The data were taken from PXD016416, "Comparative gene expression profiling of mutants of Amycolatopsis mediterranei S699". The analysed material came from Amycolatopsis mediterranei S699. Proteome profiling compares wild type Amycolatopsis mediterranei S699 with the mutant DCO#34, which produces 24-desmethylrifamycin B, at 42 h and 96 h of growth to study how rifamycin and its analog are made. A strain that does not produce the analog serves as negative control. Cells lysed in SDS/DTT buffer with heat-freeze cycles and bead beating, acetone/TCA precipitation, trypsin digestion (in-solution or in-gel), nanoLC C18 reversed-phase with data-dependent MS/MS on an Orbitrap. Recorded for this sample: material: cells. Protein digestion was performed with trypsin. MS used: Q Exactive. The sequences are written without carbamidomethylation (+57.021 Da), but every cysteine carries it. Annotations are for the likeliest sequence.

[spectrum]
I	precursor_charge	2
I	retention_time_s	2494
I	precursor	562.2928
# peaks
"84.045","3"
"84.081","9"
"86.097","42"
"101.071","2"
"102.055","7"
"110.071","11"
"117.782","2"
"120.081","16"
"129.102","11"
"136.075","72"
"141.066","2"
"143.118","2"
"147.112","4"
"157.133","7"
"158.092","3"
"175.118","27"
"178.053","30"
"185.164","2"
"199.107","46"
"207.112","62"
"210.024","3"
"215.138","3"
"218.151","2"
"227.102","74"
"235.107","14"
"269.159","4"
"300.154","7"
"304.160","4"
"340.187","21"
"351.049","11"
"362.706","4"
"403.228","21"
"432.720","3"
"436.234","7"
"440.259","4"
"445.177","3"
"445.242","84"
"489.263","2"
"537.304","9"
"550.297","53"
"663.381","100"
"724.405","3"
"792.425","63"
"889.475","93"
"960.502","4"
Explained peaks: immonium E-H2O 84.045 | immonium L/I 86.097 | immonium E 102.055 | immonium F 120.081 | immonium Y 136.075 | y1-NH3 158.092 | y1 175.118 | internal-PE-CO 199.107 | a2 207.112 | internal-PE 227.102 | b2 235.107 | y2 304.160 | internal-PEL 340.187 | y3 403.228 | y7-H2O++ 436.234 | y7++ 445.242 | y4 550.297 | y5 663.381 | y6 792.425 | y7 889.475
Peptide matches:
1) YAPELFVER, probability 99%
Mods: none | Formula: C53H78N12O15 | Calculated mass: 1122.5710 Da | Mass error: +0.1 ppm | Explained intensity: 85% | Backbone bonds with an ion: 7 of 8 | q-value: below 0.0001 | Precursor neutral mass: 1122.571 Da | Order taken from the database: Y1-A2